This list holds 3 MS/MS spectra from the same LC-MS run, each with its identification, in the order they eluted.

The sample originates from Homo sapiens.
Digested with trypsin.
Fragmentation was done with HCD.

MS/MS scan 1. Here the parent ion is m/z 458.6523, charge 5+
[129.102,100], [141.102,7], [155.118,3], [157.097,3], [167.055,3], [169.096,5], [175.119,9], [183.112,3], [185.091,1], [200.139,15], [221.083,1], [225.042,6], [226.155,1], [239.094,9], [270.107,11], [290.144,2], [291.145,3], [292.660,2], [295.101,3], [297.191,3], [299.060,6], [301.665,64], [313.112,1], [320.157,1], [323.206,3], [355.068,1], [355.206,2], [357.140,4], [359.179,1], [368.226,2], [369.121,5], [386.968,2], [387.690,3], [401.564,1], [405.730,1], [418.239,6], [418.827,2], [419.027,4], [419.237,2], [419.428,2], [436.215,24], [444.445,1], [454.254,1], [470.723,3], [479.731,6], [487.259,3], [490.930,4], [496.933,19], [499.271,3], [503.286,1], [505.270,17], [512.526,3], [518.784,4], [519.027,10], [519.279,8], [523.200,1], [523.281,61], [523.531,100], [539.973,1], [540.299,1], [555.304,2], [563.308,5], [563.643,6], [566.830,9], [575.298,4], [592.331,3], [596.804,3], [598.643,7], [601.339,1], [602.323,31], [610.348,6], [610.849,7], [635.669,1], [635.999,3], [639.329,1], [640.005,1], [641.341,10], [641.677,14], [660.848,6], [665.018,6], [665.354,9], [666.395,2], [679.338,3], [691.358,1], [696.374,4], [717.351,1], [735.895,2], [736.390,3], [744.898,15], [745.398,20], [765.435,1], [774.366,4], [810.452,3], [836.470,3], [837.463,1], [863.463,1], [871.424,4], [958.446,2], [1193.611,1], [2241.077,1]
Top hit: AKPAKAANRTPPKSPGDPSKDR
Conf.: 99%
Competing matches: none in contention
Modifications: none
Theoretical neutral mass: 2288.2349 Da
Bond coverage: 15 of 21
Protein: Tubulin polymerization-promoting protein (TPPP, O94811)
Protein's organism: Homo sapiens
Residues the ladder does not order: A6-R9, T10-K13
Peaks accounted for:
- 301.665: y5++
- 602.323: y5
- 436.215: y8++
- 505.270: y4
- 200.139: b2
- 641.677: y18+++ M+1
- 270.107: internal PGD
- 641.341: y18+++
- 665.354: y19+++ M+1
- 175.119: y1
- 598.643: y17+++
- 418.239: y3
- 665.018: y19+++
- 479.731: y9++
- 563.643: b17+++ M+1
- 169.096: y4+++
- 563.308: b17+++
- 419.027: y20^5 M+1
- 871.424: y8
- 357.140: internal SPGD
- 774.366: y7
- 297.191: b3
- 323.206: internal PPK
- 183.112: b2-NH3
- 387.690: y7++
- 291.145: y8+++
- 470.723: y9-H2O++
- 487.259: y4-H2O
- 292.660: y5-H2O++
- 418.827: y20^5
- 368.226: b4
- 958.446: y9
- 355.206: internal RTP
- 666.395: b13++
- 290.144: y2
- 359.179: y6++
- 691.358: y13++
- 444.445: y21^5
- 717.351: y6
- 320.157: y9+++

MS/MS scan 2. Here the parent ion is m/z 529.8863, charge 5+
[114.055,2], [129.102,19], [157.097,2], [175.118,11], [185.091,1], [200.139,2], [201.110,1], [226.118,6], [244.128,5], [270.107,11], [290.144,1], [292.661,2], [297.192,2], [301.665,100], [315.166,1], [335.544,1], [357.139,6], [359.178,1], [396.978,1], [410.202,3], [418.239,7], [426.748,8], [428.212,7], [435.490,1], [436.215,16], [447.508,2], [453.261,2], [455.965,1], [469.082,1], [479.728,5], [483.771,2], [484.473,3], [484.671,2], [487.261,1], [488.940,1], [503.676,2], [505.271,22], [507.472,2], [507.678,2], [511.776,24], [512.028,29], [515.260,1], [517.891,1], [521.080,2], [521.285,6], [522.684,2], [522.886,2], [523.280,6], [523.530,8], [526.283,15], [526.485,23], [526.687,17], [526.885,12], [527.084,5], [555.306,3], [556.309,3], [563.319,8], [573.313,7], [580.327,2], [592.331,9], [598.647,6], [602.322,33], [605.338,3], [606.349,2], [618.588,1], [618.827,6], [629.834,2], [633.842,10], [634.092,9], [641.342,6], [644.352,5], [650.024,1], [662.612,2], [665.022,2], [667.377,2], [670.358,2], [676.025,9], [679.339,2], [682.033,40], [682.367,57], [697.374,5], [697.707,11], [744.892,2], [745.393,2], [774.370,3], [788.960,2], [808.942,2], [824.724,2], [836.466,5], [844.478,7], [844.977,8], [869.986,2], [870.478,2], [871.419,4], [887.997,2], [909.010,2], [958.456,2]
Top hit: [Acetyl]-ADKAKPAKAANRTPPKSPGDPSKDR
Conf.: 99%
Competing matches: none in contention
Modifications: acetylation on the N-terminus
Theoretical neutral mass: 2644.4045 Da
Bond coverage: 15 of 24
Protein: Tubulin polymerization-promoting protein (TPPP, O94811)
Protein's organism: Homo sapiens
Residues the ladder does not order: D2-A4, A9-K16
Peaks accounted for:
- 301.665: y5++
- 682.367: b20+++ M+1
- 682.033: b20+++
- 602.322: y5
- 526.485: precursor-NH3^5
- 505.271: y4
- 526.687: precursor-NH3^5 M+1
- 436.215: y8++
- 526.283: precursor-H2O^5
- 526.885: precursor-NH3^5 M+2
- 697.707: y20+++ M+1
- 270.107: internal PGD
- 175.118: y1
- 592.331: b17+++
- 844.977: b16++ M+1
- 563.319: b16+++
- 426.748: b8++
- 844.478: b16++
- 428.212: b4
- 418.239: y3
- 598.647: y17+++
- 357.139: internal SPGD
- 641.342: y18+++
- 527.084: precursor-NH3^5 M+3
- 479.728: y9++
- 697.374: y20+++
- 244.128: internal DK
- 871.419: y8
- 410.202: b4-H2O
- 556.309: b5
- 774.370: y7
- 453.261: b9-H2O++
- 297.192: internal AKP
- 887.997: b17++
- 958.456: y9
- 665.022: y19+++
- 114.055: b1
- 200.139: internal KA
- 292.661: y5-H2O++
- 157.097: internal SP-CO
- 290.144: y2
- 487.261: y4-H2O
- 315.166: internal DKA
- 359.178: y6++
- 185.091: internal SP
- 201.110: y3-NH3++

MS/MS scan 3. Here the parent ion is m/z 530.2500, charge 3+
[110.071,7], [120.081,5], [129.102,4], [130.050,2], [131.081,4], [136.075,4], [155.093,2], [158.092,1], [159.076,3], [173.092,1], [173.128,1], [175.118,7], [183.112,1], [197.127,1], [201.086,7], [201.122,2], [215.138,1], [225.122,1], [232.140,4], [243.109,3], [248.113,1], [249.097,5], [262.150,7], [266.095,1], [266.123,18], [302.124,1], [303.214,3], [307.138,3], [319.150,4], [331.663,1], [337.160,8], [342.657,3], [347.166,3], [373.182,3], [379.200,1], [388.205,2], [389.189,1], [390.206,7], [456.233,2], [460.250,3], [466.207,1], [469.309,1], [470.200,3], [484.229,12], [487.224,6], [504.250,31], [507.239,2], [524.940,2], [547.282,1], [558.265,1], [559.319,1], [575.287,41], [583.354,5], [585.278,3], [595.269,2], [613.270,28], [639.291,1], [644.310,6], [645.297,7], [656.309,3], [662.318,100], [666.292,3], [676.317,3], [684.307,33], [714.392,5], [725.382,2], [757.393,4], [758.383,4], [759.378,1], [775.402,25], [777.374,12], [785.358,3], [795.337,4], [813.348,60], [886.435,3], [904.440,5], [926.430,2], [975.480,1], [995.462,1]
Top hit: HQAFEAELSANQSR isolated at M+1
Conf.: 90%
Competing matches: none in contention
Modifications: none
Theoretical neutral mass: 1586.7437 Da
Bond coverage: 12 of 13
Protein: Spectrin alpha chain, non-erythrocytic 1 (SPTAN1, Q13813)
Protein's organism: Homo sapiens
Residues the ladder does not order: H1-Q2
Peaks accounted for:
- 662.318: y6
- 813.348: b7
- 575.287: y5
- 684.307: b6
- 504.250: y4
- 613.270: b5
- 775.402: y7
- 266.123: b2
- 484.229: b4
- 337.160: b3
- 110.071: Imm-H
- 262.150: y2
- 175.118: y1
- 201.086: internal EA
- 390.206: y3
- 645.297: y6-NH3
- 644.310: y6-H2O
- 487.224: y4-NH3
- 249.097: b2-NH3
- 904.440: y8
- 120.081: Imm-F
- 131.081: internal SA-CO
- 319.150: b3-H2O
- 757.393: y7-H2O
- 795.337: b7-H2O
- 666.292: b6-H2O
- 785.358: a7
- 159.076: internal SA
- 342.657: b6++
- 656.309: a6
- 886.435: y8-H2O
- 585.278: a5
- 243.109: internal NQ
- 307.138: b5++
- 373.182: y3-NH3
- 926.430: b8
- 201.122: internal LS
- 456.233: a4
- 388.205: y7++
- 507.239: b9++
- 995.462: b9-H2O
- 558.265: y5-NH3
- 183.112: internal LS-H2O
- 173.128: internal LS-CO
- 248.113: b2-H2O
- 173.092: internal EA-CO
- 158.092: y1-NH3
- 331.663: y6++
- 379.200: y7-H2O++
- 975.480: y9